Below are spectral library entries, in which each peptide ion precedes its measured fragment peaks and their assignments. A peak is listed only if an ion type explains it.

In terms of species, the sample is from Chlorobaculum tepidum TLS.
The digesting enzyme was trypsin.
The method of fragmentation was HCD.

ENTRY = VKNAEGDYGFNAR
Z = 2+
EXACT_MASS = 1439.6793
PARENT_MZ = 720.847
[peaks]
> 228.170  26% [b2]
> 342.213  11% [b3]
> 564.289  15% [y5]
> 662.798  6% [y12-NH3++]
> 671.312  20% [y12++]
> 671.812  31% [y12++ isotope]
> 712.336  8% [precursor-NH3++]
> 727.353  62% [y6]
> 842.377  7% [y7]
> 882.375  7% [y8-NH3]
> 899.399  62% [y8]
> 1028.443  43% [y9]
> 1099.480  54% [y10]
> 1196.493  14% [y11-NH3]
> 1213.523  100% [y11]
Chance of being right: 0.99

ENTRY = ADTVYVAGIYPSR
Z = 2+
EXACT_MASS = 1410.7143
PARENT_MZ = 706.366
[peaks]
> 187.071  14% [b2]
> 201.123  14% [internal TV]
> 235.144  18% [internal VY-CO]
> 263.139  11% [internal VY]
> 270.108  30% [b3-H2O]
> 288.119  38% [b3]
> 342.177  17% [y3-NH3]
> 359.203  21% [y3]
> 369.177  26% [b4-H2O]
> 387.187  14% [b4]
> 505.243  12% [y4-NH3]
> 522.267  22% [y4]
> 692.373  52% [y6]
> 763.409  82% [y7]
> 862.478  72% [y8]
> 1025.541  100% [y9]
> 1124.611  9% [y10]
Chance of being right: 0.99

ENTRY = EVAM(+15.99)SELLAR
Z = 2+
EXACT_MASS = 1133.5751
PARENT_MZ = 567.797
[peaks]
> 201.123  61% [a2]
> 211.108  6% [b2-H2O]
> 219.080  12% [internal AM(+15.99)]
> 229.118  15% [b2]
> 246.156  15% [y2]
> 282.144  13% [b3-H2O]
> 359.241  22% [y3]
> 409.216  8% [y7-H2O++]
> 472.325  24% [y4]
> 601.367  22% [y5]
> 670.390  24% [y6-H2O]
> 688.399  100% [y6]
> 771.436  28% [y7-CH4SO]
> 835.431  15% [y7]
> 842.473  58% [y8-CH4SO]
> 906.471  33% [y8]
Chance of being right: 0.99

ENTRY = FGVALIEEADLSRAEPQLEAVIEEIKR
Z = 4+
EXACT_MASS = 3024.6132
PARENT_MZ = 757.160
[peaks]
> 185.128  24% [internal AL]
> 199.180  30% [internal LI-CO]
> 201.123  20% [internal LS]
> 205.097  80% [b2]
> 215.139  34% [internal IE-CO]
> 226.118  44% [internal PQ]
> 227.175  18% [internal LI]
> 228.134  38% [internal GVA]
> 229.118  13% [internal DL]
> 231.097  12% [internal EE-CO]
> 243.134  45% [internal IE]
> 259.092  14% [internal EE]
> 304.165  71% [b3]
> 339.202  15% [internal PQL]
> 341.218  16% [internal GVAL]
> 347.208  14% [a4]
> 372.177  15% [internal IEE]
> 375.203  29% [b4]
> 394.237  10% [y6++]
> 416.298  14% [y3]
> 460.292  31% [a5]
> 468.246  18% [internal EPQL]
> 488.286  18% [b5]
> 539.281  11% [internal PQLEA]
> 545.341  24% [y4]
> 674.383  62% [y5]
> 712.908  26% [y12++]
> 787.467  100% [y6]
> 809.090  19% [y21+++]
> 886.535  64% [y7]
> 934.513  24% [y16++]
> 957.572  85% [y8]
> 991.057  33% [y17++]
> 1048.568  33% [y18++]
> 1084.089  70% [y19++]
> 1086.615  71% [y9]
> 1139.598  14% [y20-H2O++]
> 1148.609  71% [y20++]
> 1199.699  41% [y10]
> 1204.125  17% [y21-H2O++]
> 1204.627  30% [y21-NH3++]
> 1213.130  84% [y21++]
> 1269.674  23% [y22++]
> 1424.810  25% [y12]
Chance of being right: 0.99

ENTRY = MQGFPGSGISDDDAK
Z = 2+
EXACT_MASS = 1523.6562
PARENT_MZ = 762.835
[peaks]
> 186.087  10% [internal QG]
> 218.150  13% [y2]
> 232.110  3% [a2]
> 243.079  16% [b2-NH3]
> 260.106  47% [b2]
> 299.135  9% [internal PGSG]
> 300.102  6% [b3-NH3]
> 317.127  53% [b3]
> 333.155  5% [internal QGF]
> 333.177  5% [y3]
> 412.219  4% [internal PGSGI]
> 448.204  6% [y4]
> 499.249  4% [internal PGSGIS]
> 531.241  7% [y11++]
> 563.231  5% [y5]
> 632.254  4% [y6-H2O]
> 650.263  22% [y6]
> 820.369  8% [y8]
> 907.398  12% [y9]
> 964.420  17% [y10]
> 1043.463  12% [y11-H2O]
> 1061.474  100% [y11]
> 1265.566  9% [y13]
Chance of being right: 0.99

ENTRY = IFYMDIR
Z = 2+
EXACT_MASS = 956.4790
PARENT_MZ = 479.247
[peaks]
> 201.124  5% [internal DI-CO]
> 229.118  3% [internal DI]
> 233.165  48% [a2]
> 247.075  2% [internal MD]
> 261.160  12% [b2]
> 271.177  7% [y2-NH3]
> 283.145  7% [internal FY-CO]
> 288.203  100% [y2]
> 311.139  3% [internal FY]
> 386.204  3% [y3-NH3]
> 403.230  9% [y3]
> 410.138  8% [internal YMD]
> 517.244  2% [y4-NH3]
> 534.271  13% [y4]
> 697.334  66% [y5]
> 844.402  38% [y6]
Chance of being right: 0.99